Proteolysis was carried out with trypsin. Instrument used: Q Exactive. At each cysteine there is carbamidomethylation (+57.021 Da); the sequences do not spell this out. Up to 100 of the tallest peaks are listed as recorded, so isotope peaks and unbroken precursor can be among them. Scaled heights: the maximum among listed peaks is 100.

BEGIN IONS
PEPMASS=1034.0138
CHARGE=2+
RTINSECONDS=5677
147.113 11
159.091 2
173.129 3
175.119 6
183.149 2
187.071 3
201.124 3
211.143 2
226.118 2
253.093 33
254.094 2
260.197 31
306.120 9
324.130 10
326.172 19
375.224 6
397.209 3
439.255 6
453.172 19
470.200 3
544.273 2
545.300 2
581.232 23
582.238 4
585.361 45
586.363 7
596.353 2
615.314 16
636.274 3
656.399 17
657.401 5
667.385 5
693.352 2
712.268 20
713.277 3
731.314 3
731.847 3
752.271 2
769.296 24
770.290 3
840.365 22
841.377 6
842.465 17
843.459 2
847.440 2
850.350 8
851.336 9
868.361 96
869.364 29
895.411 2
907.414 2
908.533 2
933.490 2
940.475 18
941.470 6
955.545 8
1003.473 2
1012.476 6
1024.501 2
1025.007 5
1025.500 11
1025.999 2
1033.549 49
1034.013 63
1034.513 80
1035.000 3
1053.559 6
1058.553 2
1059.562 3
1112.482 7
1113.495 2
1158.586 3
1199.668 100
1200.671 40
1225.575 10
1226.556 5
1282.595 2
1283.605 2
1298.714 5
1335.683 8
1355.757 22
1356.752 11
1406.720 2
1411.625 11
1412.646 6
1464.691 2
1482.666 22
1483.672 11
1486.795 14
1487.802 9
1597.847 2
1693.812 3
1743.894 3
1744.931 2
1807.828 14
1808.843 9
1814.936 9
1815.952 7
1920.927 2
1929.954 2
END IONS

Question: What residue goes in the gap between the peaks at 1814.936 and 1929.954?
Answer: The interval measures 115.018 and matches aspartate (D), residue mass 115.027.

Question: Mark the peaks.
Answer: y1 at 147.113, y2 at 260.197, y3 at 375.224, y5 at 585.361, y6 at 656.399, y8 at 842.465, y9 at 955.545, y11 at 1199.668, y13 at 1355.757, y14 at 1486.795, y16 at 1743.894, y17 at 1814.936, y18 at 1929.954, b2 at 253.093, b3 at 324.130, b4 at 453.172, b5 at 581.232, b6 at 712.268, b7 at 769.296, b8 at 868.361, b10 at 1112.482, b11 at 1225.575, b12 at 1282.595, b13 at 1411.625, b14 at 1482.666, b17 at 1807.828, b18 at 1920.927, b3-H2O at 306.120, b7-NH3 at 752.271, b8-H2O at 850.350, b8-NH3 at 851.336, b17-H2O^2 at 895.411, a8 at 840.365, parent-H2O^2 at 1025.007, parent-NH3^2 at 1025.500, parent^2 at 1034.013, int. PL-CO at 183.149, int. DA at 187.071, int. PL at 211.143, int. PLD at 326.172, int. APLD at 397.209, int. PLDI at 439.255, int. PFLGE at 544.273, int. PFLGEA at 615.314, b2 iso1 at 254.094, b5 iso1 at 582.238, y5 iso1 at 586.363, y6 iso1 at 657.401, b6 iso1 at 713.277, b8 iso1 at 869.364, parent-NH3^2 iso1 at 1025.999, parent^2 iso1 at 1034.513, b10 iso1 at 1113.495, y11 iso1 at 1200.671, b12 iso1 at 1283.605, y13 iso1 at 1356.752, b14 iso1 at 1483.672, y14 iso1 at 1487.802, b17 iso1 at 1808.843, y17 iso1 at 1815.952

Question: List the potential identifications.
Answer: HDAEQMGVPFLGEAPLDIK, very high

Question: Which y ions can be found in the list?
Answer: y1, y2, y3, y5, y6, y8, y9, y11, y13, y14, y16, y17 and y18.

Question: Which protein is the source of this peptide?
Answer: Iron-sulfur cluster carrier protein (F7D13_00250, A0ABX6EC67, Methylocystis rosea), residues 313 to 331 (shared; other genes: 1).

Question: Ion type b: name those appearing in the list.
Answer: b2, b3, b4, b5, b6, b7, b8, b10, b11, b12, b13, b14, b17 and b18.